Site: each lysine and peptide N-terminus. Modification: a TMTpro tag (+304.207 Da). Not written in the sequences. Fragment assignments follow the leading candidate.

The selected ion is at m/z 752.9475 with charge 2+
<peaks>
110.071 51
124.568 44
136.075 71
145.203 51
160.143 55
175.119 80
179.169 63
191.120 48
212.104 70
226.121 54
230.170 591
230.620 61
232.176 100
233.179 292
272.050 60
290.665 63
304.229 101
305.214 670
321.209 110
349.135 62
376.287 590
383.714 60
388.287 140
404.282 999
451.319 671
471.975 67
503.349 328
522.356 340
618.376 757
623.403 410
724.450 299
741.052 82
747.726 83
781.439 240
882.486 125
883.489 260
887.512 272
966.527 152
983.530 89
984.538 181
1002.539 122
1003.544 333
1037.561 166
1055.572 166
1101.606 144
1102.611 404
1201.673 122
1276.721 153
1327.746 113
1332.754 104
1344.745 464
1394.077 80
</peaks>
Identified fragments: y1 451.319 | y2 522.356 | y3 623.403 | y4 724.450 | y5 887.512 | y6 1002.539 | y7 1101.606 | b1 404.282 | b2 503.349 | b3 618.376 | b4 781.439 | b5 882.486 | b6 983.530 | a1 376.287 | immonium Y 136.075 | tag ion 305.214
Peptide call: VVDYTTAK
Chance of being right: 0.99
Mods: only the fixed ones; Formula: C56[13C]14H115N11[15N]4O20; Precursor error: +0.7 ppm; Share of listed intensity explained: 55%; Backbone bonds with an ion: 7 of 7; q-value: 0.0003; Observed mass: 1503.880 Da; Order taken from the database: none

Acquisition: The biological material was derived from Mus musculus. Sample details: strain: C57BL/6J; genotype: wild type; mixed in run: ages 6, 15, 24 and 30 months. The peptides come from proteins digested with trypsin. The instrument used was Orbitrap Fusion Lumos.